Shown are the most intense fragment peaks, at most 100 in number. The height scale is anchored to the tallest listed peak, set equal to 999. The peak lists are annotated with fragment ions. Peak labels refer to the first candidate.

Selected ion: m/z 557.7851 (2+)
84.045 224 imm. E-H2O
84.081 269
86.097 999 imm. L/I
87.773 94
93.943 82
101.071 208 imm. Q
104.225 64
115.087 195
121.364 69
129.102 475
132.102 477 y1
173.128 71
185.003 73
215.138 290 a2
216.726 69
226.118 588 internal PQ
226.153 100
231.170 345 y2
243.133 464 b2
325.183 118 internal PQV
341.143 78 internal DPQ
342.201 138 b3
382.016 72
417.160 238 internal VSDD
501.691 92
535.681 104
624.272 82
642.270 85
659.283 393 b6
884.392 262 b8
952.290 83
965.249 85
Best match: LEVSDDPQVL
Match confidence: 99%
Calculated mass: 1113.5554 Da
Precursor error: +0.2 ppm
Bond coverage: 5 of 9
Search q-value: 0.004
Species: Homo sapiens

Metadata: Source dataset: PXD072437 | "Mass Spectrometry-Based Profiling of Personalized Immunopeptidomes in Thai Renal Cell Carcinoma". The sample under study is from Homo sapiens. Sample conditions: material: kidney tumour tissue; clinical group: renal cell carcinoma; extract: HLA class I immunopeptides (W6/32 immunoprecipitation); fraction: 3. No protease was added before measurement. Instrument = Q Exactive HF.